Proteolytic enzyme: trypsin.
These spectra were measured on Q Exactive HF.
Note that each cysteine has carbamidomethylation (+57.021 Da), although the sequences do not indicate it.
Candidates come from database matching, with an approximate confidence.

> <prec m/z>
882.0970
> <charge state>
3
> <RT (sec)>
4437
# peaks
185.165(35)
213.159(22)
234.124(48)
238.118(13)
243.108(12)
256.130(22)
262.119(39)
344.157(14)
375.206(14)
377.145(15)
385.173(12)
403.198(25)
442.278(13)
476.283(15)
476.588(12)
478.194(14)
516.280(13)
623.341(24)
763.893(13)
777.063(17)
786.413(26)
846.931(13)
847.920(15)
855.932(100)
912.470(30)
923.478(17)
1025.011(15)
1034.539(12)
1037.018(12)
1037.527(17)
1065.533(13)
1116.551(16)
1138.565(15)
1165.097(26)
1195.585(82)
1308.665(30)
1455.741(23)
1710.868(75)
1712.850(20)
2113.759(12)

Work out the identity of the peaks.
234.124 a2, 238.118 internal-PSA-H2O, 243.108 internal-QN, 256.130 internal-PSA, 262.119 b2, 344.157 internal-TQN, 377.145 b3, 403.198 internal-PSAF, 476.283 y4, 478.194 b4, 516.280 internal-PSAFI, 763.893 y13^2, 786.413 y6, 846.931 y15-H2O^2, 855.932 y15^2, 912.470 y16^2, 923.478 y7, 1025.011 y18-NH3^2, 1037.527 y8, 1138.565 y9, 1195.585 y10, 1308.665 y11, 1455.741 y12, 1710.868 y15

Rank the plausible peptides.
#1 NFDTTQNIPSAFIGTNHYFLTSR | 99%

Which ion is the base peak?
mz=855.932; ion=y15^2; description=the last 15 residues (PSAFIGTNHYFLTSR), charge 2+

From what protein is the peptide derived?
Uncharacterized protein (ASPBRDRAFT_123856, A0A1L9UM59), residues 69 to 91.

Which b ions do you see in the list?
b2, b3 and b4.

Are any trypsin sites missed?
Missed cleavages: none.